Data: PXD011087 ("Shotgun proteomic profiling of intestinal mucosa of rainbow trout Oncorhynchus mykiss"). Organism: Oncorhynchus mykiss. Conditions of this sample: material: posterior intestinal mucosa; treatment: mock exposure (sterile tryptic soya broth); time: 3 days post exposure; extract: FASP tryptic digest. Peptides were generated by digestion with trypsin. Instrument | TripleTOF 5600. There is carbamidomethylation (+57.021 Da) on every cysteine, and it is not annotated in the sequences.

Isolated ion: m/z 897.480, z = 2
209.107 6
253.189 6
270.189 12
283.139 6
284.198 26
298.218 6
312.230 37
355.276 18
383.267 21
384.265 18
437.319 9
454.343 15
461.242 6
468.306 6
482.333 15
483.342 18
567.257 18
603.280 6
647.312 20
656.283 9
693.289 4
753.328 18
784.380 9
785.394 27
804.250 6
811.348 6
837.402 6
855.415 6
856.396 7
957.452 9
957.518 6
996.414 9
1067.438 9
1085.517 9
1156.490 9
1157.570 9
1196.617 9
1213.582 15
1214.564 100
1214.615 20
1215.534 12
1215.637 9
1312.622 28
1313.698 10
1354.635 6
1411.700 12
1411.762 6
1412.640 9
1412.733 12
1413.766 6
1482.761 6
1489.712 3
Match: VVLAVVGAETAHWDQAK (99%)
Molecular formula: C81H128N22O24; Calculated mass: 1792.9472 Da; Intensity explained: 33%; Bond coverage: 9 of 16; Residues whose order the peaks leave open: V1-L3, G7-A8, E9-T10, D14-K17
Peak assignments:
312.230,b3
1312.622,y12
284.198,internal VLA
383.267,b4
647.312,y5
482.333,b5
1213.582,y11
454.343,a5
1411.700,y13
784.380,y6
1085.517,y9
461.242,y4
837.402,y7-H2O
855.415,y7
1482.761,y14